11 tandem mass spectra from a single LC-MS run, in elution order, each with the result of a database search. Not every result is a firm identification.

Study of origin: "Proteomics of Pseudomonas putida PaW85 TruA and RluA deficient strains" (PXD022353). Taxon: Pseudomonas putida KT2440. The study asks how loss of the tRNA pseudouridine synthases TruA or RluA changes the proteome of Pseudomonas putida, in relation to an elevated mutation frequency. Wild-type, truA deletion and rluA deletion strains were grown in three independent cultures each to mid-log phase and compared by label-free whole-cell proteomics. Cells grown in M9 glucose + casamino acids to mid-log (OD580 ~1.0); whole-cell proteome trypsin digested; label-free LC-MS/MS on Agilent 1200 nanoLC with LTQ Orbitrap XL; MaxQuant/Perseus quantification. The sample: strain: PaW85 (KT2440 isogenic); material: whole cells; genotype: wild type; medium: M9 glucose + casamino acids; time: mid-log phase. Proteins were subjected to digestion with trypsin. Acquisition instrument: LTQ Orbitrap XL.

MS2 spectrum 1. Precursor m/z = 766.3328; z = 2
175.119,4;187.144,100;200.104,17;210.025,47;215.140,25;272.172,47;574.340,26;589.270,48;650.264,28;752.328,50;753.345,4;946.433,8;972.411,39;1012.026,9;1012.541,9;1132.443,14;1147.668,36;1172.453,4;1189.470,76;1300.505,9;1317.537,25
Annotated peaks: 589.270 y6, 752.328 y7 +Y, 972.411 y9 +GY, 1132.443 y10 +C(+57.02), 1189.470 y11 +G, 1317.537 y12 +Q, 215.140 b2 +TL, 1172.453 y11-NH3, 1300.505 y12-NH3, 650.264 y12-H2O^2, 187.144 a2
Assignment: TLQGC(+57.02)GYYGGARDN (prob. 0.90)
Mods: carbamidomethylation on C5
Share of listed intensity explained: 67%
Backbone bonds with an ion: 6 of 13
Protein: Uncharacterized protein (PP_1135, Q88NS0)
Location: 233-246
Taxon: Pseudomonas putida
Order taken from the database: T1-L2, G6-Y7, G9-N14

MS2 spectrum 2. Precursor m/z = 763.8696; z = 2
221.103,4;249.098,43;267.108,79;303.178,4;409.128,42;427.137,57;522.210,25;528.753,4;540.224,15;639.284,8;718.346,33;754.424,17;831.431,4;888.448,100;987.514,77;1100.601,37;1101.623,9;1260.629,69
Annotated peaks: 303.178 y2 +QR, 718.346 y6, 831.431 y7 +I, 888.448 y8 +G, 987.514 y9 +V, 1100.601 y10 +I, 1260.629 y11 +C(+57.02), 267.108 b2 +EH, 427.137 b3 +C(+57.02), 540.224 b4 +I, 639.284 b5 +V, 249.098 b2-H2O, 409.128 b3-H2O, 522.210 b4-H2O
Assignment: EHC(+57.02)IVGITANEQR (prob. 0.99)
Mods: carbamidomethylation on C3
Share of listed intensity explained: 95%
Backbone bonds with an ion: 7 of 12
Protein: Aspartate ammonia-lyase (aspA, Q88C45)
Location: 394-406
Taxon: Pseudomonas putida
Order taken from the database: E1-H2, T8-E11, Q12-R13

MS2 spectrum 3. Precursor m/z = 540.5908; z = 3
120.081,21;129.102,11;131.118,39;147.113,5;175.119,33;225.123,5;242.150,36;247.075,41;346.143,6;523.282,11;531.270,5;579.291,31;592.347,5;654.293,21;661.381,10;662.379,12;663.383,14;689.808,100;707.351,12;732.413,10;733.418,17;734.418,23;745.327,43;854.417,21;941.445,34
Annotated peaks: 175.119 y1 +R, 579.291 y5, 707.351 y6 +Q, 854.417 y7 +F, 941.445 y8 +S, 654.293 y12^2, 689.808 y13^2 +A, 242.150 b2 +IQ, 745.327 y14-NH3^2, 225.123 b2-NH3, 120.081 imm. F
Assignment: IQAGGDHSFQGFAER (prob. 0.99)
Mods: none
Share of listed intensity explained: 63%
Backbone bonds with an ion: 7 of 14
Protein: Esterase (PP_4916, Q88DB1)
Location: 165-179
Taxon: Pseudomonas putida
Order taken from the database: I1-Q2, G4-H7, G11-E14

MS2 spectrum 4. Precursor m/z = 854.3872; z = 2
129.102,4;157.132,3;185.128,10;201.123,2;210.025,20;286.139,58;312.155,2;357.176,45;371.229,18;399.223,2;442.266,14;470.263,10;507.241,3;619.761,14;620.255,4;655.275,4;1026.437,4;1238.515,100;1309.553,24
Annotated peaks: 507.241 y5, 1026.437 y9, 1238.515 y11 +PD, 619.761 y11^2, 1309.553 y12 +A, 655.275 y12^2, 286.139 b3 +LGD, 399.223 b4 +I, 470.263 b5 +A, 129.102 y1-H2O, 371.229 a4, 442.266 a5, 157.132 int. IA-CO, 185.128 int. IA, 357.176 int. GDIA
Assignment: LGDIAPDFEQDSSEGK (prob. 0.90)
Mods: none
Share of listed intensity explained: 92%
Backbone bonds with an ion: 5 of 15
Protein: Peroxidase (PP_0235, Q88R98)
Location: 5-20
Taxon: Pseudomonas putida
Order taken from the database: L1-D3, P6-D7, F8-D11, S12-K16

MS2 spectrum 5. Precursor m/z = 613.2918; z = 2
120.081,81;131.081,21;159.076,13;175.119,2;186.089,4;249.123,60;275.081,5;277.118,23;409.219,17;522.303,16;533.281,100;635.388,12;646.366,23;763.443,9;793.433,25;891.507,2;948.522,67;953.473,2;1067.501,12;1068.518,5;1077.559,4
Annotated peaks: 175.119 y1 +R, 533.281 y5, 646.366 y6 +L, 793.433 y7 +F, 953.473 y8 +C(+57.02), 1067.501 y10 +GG, 159.076 b2 +SA, 131.081 a2, 275.081 int. GGC(+57.02), 120.081 imm. F
Assignment: SAGGC(+57.02)FLPFGGR (prob. 0.99)
Mods: carbamidomethylation on C5
Share of listed intensity explained: 57%
Backbone bonds with an ion: 6 of 11
Protein: Uncharacterized protein (PP_5463, A0A140FW12)
Location: 169-180
Taxon: Pseudomonas putida
Order taken from the database: S1-A2, P8-G11
Probably co-isolated: FEGGAQLIFSR (2+), giving 277.118 b2, 409.219 y3, 522.303 y4, 635.388 y5, 763.443 y6, 891.507 y8, 948.522 y9, 1077.559 y10

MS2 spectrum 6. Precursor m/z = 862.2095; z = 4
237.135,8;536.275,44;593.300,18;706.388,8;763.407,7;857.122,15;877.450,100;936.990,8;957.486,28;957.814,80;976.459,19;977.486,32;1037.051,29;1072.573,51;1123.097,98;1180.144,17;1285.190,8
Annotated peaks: 976.459 y9, 936.990 y17^2, 1037.051 y19^2 +TV, 1072.573 y20^2 +A, 1123.097 y21^2 +T, 1285.190 y24^2 +PNI, 857.122 y24^3, 237.135 b2 +HV, 536.275 b5 +EAV, 593.300 b6 +G, 706.388 b7 +L, 763.407 b8 +G, 877.450 b9 +N, 957.486 b10-NH3
Assignment: HVEAVGLGNPNITATVEGDKIILKGEVASQEEK (prob. 0.90)
Mods: none
Share of listed intensity explained: 77%
Backbone bonds with an ion: 11 of 32
Protein: Potassium binding protein Kbp (ygaU, Q88R76)
Location: 32-64
Taxon: Pseudomonas putida
Order taken from the database: H1-V2, E3-V5, P10-I12, T15-V16, E17-K24, G25-K33

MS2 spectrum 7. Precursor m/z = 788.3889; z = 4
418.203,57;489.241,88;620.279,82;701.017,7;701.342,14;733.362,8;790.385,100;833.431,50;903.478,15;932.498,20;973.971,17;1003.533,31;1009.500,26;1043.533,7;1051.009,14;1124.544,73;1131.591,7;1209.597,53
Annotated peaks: 418.203 y4, 489.241 y5 +A, 620.279 y6 +M, 733.362 y7 +L, 790.385 y8 +G, 903.478 y9 +L, 973.971 b18^2, 1009.500 b19^2 +A, 1124.544 b21^2 +TE, 1209.597 b23^2 +LG, 1051.009 b20-H2O^2
Assignment: DSVIISLHC(+57.02)HNDRGTGIAATELGLMAGADR (prob. 0.45); or DSVLISLHC(+57.02)HNDRGTGIAATELGLMAGADR (prob. 0.45)
These differ only by I and L, which have the same mass.

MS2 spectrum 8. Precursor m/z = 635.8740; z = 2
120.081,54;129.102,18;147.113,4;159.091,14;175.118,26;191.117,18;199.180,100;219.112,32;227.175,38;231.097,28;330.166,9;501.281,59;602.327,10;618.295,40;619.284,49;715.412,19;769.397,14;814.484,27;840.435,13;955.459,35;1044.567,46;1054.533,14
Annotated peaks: 147.113 y1 +K, 501.281 y4 +PAW, 602.327 y5 +T, 715.412 y6 +L, 814.484 y7 +V, 1044.567 y9 +TE, 227.175 b2 +LI, 129.102 y1-H2O, 199.180 a2, 231.097 int. TE, 330.166 int. TEV, 159.091 imm. W
Assignment: LITEVLTPAWK (prob. 0.99)
Mods: none
Share of listed intensity explained: 56%
Backbone bonds with an ion: 6 of 10
Protein: Methyl-accepting chemotaxis transducer (PP_1488, Q88MT0)
Location: 146-156
Taxon: Pseudomonas putida
Order taken from the database: T3-E4, P8-W10
Probably co-isolated: FAVDAYVNFAR (2+), giving 175.118 y1, 219.112 b2, 769.397 y6, 840.435 y7, 955.459 y8, 1054.533 y9

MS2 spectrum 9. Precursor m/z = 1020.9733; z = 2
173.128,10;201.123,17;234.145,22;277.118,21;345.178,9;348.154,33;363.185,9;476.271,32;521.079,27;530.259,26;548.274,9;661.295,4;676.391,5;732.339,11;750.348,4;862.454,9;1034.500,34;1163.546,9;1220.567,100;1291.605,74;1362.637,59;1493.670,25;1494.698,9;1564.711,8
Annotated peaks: 234.145 y2 +SK, 363.185 y3 +E, 476.271 y4 +I, 676.391 y6 +SI, 862.454 y8 +AD, 1034.500 y10 +GD, 1163.546 y11 +E, 1220.567 y12 +G, 1291.605 y13 +A, 1362.637 y14 +A, 1493.670 y15 +M, 1564.711 y16 +A, 201.123 b2 +TV, 548.274 b5 +FEA, 750.348 b7 +MA, 345.178 y3-H2O, 530.259 b5-H2O, 661.295 b6-H2O, 732.339 b7-H2O, 173.128 a2, 277.118 int. FE, 348.154 int. FEA
Assignment: TVFEAMAAGEGDADSIIESK (prob. 0.99)
Mods: none
Share of listed intensity explained: 94%
Backbone bonds with an ion: 13 of 19
Protein: Aspartyl/glutamyl-tRNA(Asn/Gln) amidotransferase subunit B (gatB, Q88PC0)
Location: 391-410
Taxon: Pseudomonas putida
Order taken from the database: T1-V2, F3-E4, G11-D12, A13-D14, S15-I16, S19-K20

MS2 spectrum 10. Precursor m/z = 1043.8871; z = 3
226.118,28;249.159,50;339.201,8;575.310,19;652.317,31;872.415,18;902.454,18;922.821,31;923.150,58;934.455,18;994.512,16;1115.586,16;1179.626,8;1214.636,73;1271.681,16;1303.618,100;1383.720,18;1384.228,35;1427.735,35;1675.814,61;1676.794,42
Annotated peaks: 575.310 y5, 934.455 y8 +PFD, 1303.618 y12, 652.317 y12^2, 1675.814 y15 +PFQ, 902.454 y16^2 +K, 994.512 y18^2 +AL, 1214.636 y22^2, 1383.720 y25^2 +PQI, 922.821 y25^3, 249.159 a2, 226.118 int. PQ, 339.201 int. PQI, 923.150 y25^3 isotope, 1384.228 y25^2 isotope
Assignment: YISPQIAQQLALKPFQPQGSPFDALSER (prob. 0.90)
Mods: none
Share of listed intensity explained: 81%
Backbone bonds with an ion: 8 of 27
Protein: Response regulator GacA (uvrY, Q88FJ6)
Location: 124-151
Taxon: Pseudomonas putida
Order taken from the database: Y1-S3, P4-I6, A7-L10, A11-L12, P14-Q16, P17-S20, P21-D23, A24-R28

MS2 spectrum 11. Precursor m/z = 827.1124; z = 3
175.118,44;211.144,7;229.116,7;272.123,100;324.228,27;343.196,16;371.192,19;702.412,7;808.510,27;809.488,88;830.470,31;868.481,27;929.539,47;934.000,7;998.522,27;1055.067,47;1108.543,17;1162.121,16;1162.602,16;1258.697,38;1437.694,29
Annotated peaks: 702.412 y6, 830.470 y7 +Q, 929.539 y8 +V, 1258.697 y11 +TDI, 868.481 y15^2, 934.000 y16^2 +M, 998.522 y17^2 +E, 1055.067 y18^2 +L, 1162.121 y20^2 +DV, 272.123 b3 +GVD, 371.192 b4 +V, 1108.543 b10, 1437.694 b13 +LTD, 343.196 y6-NH3^2, 229.116 int. DI
Assignment: GVDVLEMHNLLTDIVQNKEALK (prob. 0.99)
Mods: none
Share of listed intensity explained: 68%
Backbone bonds with an ion: 12 of 21
Protein: Arginine deiminase (arcA, Q88P52)
Location: 66-87
Taxon: Pseudomonas putida
Order taken from the database: G1-V2, H8-L10, T12-D13, N17-K22